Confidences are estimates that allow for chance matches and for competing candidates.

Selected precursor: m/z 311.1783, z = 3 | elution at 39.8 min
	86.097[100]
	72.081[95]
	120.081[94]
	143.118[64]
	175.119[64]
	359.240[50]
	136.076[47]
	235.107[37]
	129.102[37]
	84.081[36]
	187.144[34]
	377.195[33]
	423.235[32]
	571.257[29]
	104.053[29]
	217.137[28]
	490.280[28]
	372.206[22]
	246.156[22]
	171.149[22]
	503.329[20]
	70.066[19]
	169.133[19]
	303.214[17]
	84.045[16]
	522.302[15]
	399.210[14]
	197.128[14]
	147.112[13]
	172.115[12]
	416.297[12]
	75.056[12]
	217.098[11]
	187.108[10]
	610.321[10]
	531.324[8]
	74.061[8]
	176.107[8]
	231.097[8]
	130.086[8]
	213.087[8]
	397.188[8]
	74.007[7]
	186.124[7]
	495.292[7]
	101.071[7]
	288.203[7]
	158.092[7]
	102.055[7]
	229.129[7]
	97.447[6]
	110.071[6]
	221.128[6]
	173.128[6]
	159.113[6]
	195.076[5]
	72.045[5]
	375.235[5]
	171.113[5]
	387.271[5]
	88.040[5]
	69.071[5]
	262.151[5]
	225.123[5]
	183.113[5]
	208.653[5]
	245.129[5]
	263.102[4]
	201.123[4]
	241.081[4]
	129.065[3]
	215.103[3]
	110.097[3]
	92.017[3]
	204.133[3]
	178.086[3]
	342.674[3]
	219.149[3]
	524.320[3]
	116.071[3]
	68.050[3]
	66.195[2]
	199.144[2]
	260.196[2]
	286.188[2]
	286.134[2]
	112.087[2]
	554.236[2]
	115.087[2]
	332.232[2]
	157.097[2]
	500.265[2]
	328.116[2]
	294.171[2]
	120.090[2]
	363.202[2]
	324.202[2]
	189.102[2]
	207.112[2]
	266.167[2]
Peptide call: TEPTSIRK
Confidence: 70%
Alternative assignments: GIEESLKR (confidence 10%)
The fragments do not clearly separate these candidates.
Precursor neutral mass: 930.513 Da
Peak identities (top candidate):
m/z 70.066: imm P
m/z 74.061: y1++
m/z 84.045: imm E-H2O
m/z 84.081: imm K-NH3
m/z 86.097: imm L/I
m/z 102.055: imm E
m/z 112.087: imm R-NH3
m/z 129.102: y1-H2O+
m/z 130.086: y1-NH3+
m/z 147.112: y1+
m/z 208.653: y3++
m/z 213.087: b2-H2O+
m/z 231.097: b2+
m/z 286.188: y2-NH3+
m/z 303.214: y2+
m/z 416.297: y3+
m/z 503.329: y4+

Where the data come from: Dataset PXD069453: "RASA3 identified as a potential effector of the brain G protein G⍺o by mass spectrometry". Source species: Mus musculus. The sample: material: whole brain lysate immunoprecipitate; treatment: anti-Gαo IP, GTPγS; dose: 100 µM nucleotide; extract: gel plug in-gel tryptic digest. Digestion was done with trypsin. Spectra were recorded on Q Exactive Plus using HCD fragmentation.